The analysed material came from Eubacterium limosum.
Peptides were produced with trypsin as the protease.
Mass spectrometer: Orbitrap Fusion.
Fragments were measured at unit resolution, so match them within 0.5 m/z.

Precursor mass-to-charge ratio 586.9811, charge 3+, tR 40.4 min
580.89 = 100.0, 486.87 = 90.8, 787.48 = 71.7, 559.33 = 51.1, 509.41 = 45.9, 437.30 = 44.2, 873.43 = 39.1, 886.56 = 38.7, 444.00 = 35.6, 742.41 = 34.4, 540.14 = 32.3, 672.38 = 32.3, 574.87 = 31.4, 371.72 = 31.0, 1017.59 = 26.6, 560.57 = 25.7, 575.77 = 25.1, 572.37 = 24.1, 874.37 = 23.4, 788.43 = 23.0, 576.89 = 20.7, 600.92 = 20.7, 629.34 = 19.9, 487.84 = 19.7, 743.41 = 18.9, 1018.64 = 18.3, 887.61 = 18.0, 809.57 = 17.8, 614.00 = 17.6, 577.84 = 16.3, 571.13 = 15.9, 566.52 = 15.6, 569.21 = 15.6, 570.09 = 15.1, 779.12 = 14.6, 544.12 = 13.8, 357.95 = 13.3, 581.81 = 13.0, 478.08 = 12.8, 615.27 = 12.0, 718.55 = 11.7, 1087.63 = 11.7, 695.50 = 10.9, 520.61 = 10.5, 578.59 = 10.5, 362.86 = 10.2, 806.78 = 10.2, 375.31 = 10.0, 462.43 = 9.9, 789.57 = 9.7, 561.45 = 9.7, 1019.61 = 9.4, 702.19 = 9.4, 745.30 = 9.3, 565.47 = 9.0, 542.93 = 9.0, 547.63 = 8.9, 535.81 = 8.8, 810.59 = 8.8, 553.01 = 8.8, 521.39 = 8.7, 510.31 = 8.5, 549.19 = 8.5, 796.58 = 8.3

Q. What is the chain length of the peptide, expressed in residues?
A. It contains 15 residues.

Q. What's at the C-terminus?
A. The residue is lysine (K).

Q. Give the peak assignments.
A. 462.43 (y4); 559.33 (y5); 672.38 (y6); 787.48 (y7); 886.56 (y8); 444.00 (y8^2); 1017.59 (y9); 509.41 (y9^2); 629.34 (b5); 742.41 (b6); 873.43 (b7); 437.30 (b7^2); 486.87 (b8^2); 1087.63 (b9); 600.92 (b10^2); 743.41 (b6 isotope); 788.43 (y7 isotope); 874.37 (b7 isotope); 887.61 (y8 isotope); 1018.64 (y9 isotope)

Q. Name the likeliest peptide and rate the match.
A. QISNWLMVDIPAMLK - firm

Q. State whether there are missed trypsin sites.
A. No.

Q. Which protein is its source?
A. Aspartyl/glutamyl-tRNA(Asn/Gln) amidotransferase subunit B (gatB, A0ABT5UP60), residues 340 to 354 (not unique: other genes encoding it, 1).

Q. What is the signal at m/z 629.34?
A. The peak at m/z 629.34 is assigned to b5, which represents the first 5 residues (QISNW), charge 1+.